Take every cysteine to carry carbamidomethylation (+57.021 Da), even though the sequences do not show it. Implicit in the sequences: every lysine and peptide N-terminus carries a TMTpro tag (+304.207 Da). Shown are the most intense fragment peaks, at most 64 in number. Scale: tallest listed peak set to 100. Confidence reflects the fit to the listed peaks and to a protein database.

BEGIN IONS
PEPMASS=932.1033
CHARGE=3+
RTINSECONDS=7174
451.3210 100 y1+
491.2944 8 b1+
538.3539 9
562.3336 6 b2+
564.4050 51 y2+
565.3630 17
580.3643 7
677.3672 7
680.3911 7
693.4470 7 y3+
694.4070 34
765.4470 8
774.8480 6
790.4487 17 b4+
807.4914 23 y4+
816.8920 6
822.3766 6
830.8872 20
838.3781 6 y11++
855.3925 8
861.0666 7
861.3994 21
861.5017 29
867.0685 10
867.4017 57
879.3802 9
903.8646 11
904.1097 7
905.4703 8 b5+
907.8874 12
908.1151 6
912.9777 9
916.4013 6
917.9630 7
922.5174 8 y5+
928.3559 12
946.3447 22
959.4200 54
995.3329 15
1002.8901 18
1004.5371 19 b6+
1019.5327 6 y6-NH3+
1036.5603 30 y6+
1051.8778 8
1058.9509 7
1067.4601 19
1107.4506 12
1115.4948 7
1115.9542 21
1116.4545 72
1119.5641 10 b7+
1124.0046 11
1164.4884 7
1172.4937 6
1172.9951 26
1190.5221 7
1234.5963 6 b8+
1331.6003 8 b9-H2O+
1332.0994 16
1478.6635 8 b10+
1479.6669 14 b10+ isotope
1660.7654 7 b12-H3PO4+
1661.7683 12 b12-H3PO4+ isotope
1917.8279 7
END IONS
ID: WADIDVDDDES[Phospho]INDNEIK
Chance of being right: 99%
Alternatives: none
Mods: phosphorylation on S11
Mass error: +0.1 ppm
Share of listed intensity explained: 34%
Cleavages seen: 14 of 17
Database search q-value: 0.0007
Precursor neutral mass: 2793.288 Da

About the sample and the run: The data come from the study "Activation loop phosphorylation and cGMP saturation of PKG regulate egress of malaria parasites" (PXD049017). Source species: Plasmodium falciparum 3D7. The sample: strain: 3D7; material: schizonts; treatment: compound 2 for 2 h then washout for 15 min; extract: phosphopeptides (SMOAC TiO2 and Fe-NTA), high pH reversed-phase fraction; tmt mix: PKG-GFP control, pkg T695A and pkg T695E lines (rapamycin treated), 3 biological x 2 technical replicates; fraction: 4. The peptides result from digestion with trypsin. The instrument in this experiment was Orbitrap Eclipse; ions were fragmented by CID.